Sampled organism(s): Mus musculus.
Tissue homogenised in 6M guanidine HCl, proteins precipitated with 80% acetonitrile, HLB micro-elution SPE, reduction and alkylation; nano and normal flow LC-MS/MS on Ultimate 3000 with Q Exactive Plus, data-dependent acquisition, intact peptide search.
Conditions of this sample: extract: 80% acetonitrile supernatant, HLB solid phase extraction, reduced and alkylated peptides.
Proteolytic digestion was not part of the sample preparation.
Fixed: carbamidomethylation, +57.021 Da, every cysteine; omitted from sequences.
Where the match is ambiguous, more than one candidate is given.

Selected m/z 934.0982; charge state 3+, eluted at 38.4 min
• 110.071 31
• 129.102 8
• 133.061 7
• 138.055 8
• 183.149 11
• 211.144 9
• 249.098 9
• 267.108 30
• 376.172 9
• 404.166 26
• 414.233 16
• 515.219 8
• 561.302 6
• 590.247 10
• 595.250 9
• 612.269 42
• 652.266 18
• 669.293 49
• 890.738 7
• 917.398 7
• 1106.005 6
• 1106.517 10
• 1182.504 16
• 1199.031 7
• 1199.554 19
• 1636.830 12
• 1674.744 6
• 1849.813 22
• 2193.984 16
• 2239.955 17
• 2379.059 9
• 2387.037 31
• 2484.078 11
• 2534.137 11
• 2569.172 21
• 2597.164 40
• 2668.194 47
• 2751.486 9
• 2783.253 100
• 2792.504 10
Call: (+42.01)-SHHWGYSKHNGPENWHKDFPIAN
Confidence in the match: 90%
Modified residues: acetylation on the N-terminus | Chemical formula: C128H170N38O35 | Error: +1.3 ppm | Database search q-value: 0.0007 | Observed mass: 2799.273 Da | Residues the ladder does not order: S1-H2, G5-D18
Fragment matches:
• 110.071 31 [imm H]
• 129.102 8 [unassigned]
• 133.061 7 [y1]
• 138.055 8 [unassigned]
• 183.149 11 [int PI-CO]
• 211.144 9 [int PI]
• 249.098 9 [b2-H2O]
• 267.108 30 [b2]
• 376.172 9 [a3]
• 404.166 26 [b3]
• 414.233 16 [y4]
• 515.219 8 [unassigned]
• 561.302 6 [y5]
• 590.247 10 [b4]
• 595.250 9 [unassigned]
• 612.269 42 [unassigned]
• 652.266 18 [unassigned]
• 669.293 49 [unassigned]
• 890.738 7 [unassigned]
• 917.398 7 [unassigned]
• 1106.005 6 [y19++]
• 1106.517 10 [unassigned]
• 1182.504 16 [unassigned]
• 1199.031 7 [unassigned]
• 1199.554 19 [unassigned]
• 1636.830 12 [unassigned]
• 1674.744 6 [unassigned]
• 1849.813 22 [unassigned]
• 2193.984 16 [y19-NH3]
• 2239.955 17 [b18]
• 2379.059 9 [y20-H2O]
• 2387.037 31 [b19]
• 2484.078 11 [b20]
• 2534.137 11 [y21]
• 2569.172 21 [a21]
• 2597.164 40 [b21]
• 2668.194 47 [b22]
• 2751.486 9 [unassigned]
• 2783.253 100 [unassigned]
• 2792.504 10 [unassigned]